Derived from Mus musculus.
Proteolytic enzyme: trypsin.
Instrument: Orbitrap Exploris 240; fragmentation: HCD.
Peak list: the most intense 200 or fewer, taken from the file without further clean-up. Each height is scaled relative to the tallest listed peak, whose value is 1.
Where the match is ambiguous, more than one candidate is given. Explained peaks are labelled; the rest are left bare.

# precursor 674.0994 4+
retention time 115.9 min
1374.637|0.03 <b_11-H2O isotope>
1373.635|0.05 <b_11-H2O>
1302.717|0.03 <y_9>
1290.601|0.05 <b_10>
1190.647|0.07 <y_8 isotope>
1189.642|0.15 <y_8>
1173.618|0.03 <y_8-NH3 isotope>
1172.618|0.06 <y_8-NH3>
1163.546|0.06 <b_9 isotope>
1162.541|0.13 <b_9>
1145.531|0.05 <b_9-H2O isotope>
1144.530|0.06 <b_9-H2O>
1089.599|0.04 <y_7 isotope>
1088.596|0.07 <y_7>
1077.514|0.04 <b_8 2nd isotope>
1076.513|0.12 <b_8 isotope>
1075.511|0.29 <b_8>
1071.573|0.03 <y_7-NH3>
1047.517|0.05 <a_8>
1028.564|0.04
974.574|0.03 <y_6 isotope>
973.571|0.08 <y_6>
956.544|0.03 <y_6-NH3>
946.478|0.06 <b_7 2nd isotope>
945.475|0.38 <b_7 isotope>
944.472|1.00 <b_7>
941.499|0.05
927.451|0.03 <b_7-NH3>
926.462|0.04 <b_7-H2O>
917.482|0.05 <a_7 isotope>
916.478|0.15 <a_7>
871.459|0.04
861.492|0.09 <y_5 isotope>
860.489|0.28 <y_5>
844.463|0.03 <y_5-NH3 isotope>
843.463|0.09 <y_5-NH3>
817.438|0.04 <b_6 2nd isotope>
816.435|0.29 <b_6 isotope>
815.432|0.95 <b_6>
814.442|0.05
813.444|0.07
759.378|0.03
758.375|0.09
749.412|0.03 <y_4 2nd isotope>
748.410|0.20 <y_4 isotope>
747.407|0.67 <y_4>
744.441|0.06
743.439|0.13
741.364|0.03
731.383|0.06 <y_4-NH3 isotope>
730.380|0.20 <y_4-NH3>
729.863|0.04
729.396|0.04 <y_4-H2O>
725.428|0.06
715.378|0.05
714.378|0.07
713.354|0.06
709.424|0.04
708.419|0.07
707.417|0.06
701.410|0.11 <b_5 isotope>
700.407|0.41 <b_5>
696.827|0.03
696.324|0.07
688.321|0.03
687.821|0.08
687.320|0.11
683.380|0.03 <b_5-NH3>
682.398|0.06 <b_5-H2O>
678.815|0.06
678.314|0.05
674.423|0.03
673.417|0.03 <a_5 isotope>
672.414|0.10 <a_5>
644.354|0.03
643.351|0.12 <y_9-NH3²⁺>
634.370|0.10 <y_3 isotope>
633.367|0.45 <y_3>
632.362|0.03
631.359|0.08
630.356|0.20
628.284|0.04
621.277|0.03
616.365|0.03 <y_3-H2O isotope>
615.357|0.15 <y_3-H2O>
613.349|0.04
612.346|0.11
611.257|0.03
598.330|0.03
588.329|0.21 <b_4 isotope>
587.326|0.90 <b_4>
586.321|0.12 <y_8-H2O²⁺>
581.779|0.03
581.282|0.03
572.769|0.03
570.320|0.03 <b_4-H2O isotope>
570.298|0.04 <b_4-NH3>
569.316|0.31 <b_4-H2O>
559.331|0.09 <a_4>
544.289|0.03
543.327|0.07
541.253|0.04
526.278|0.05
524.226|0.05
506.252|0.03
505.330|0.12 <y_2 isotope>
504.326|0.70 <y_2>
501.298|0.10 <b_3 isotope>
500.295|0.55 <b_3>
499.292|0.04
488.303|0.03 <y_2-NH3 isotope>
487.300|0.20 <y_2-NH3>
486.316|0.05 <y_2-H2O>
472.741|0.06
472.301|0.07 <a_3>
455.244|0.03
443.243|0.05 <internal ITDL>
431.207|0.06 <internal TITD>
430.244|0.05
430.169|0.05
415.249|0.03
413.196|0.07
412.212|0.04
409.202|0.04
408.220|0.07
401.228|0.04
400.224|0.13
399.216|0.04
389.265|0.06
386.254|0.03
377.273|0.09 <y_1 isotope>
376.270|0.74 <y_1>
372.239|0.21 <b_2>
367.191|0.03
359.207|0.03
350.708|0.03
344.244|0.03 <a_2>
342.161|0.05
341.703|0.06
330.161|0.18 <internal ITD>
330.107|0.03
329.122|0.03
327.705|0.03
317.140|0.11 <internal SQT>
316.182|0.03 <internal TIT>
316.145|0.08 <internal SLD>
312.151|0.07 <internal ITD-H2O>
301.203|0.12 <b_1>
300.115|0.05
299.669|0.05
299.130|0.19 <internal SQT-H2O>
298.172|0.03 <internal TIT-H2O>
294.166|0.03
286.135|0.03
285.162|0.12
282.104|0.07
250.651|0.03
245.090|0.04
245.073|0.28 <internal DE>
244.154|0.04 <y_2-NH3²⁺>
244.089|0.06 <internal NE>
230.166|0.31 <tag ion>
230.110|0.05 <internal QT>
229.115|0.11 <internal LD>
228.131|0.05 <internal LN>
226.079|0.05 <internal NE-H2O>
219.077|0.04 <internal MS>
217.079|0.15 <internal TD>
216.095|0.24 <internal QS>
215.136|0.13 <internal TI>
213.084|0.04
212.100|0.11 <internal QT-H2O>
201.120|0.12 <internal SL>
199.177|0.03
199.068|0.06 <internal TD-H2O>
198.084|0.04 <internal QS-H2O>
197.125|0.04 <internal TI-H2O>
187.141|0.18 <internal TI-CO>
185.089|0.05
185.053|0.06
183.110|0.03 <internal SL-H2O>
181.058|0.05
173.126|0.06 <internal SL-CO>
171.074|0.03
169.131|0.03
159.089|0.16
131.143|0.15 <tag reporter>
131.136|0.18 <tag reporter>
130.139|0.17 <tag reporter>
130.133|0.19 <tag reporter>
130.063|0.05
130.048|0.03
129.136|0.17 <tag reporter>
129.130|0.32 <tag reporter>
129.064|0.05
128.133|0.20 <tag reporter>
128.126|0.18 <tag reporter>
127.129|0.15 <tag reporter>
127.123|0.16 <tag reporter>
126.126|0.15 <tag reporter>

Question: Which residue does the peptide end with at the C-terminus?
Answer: That is lysine (K).

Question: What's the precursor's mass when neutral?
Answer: 2692.368 Da. Working: subtract the proton mass 1.00728 from the m/z, then multiply by 4.

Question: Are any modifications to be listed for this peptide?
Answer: Yes, it bears a TMT 6/10/11-plex tag on the N-terminus and a TMT 6/10/11-plex tag on K20.

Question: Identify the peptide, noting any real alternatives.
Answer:
#1 (+229.16)-AAQSLDEMSQTITDLLNEQK(+229.16) - very high

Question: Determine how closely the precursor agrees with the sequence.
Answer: Since the calculated m/z is 674.1072, the error works out to -11.5 ppm.

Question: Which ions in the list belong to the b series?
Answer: b1, b2, b3, b4, b5, b6, b7, b8, b9 and b10.

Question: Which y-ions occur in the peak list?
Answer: y1, y2, y3, y4, y5, y6, y7, y8 and y9.

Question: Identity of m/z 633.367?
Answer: Identity of m/z 633.367: y_3 - the last 3 residues (EQK), charge 1+.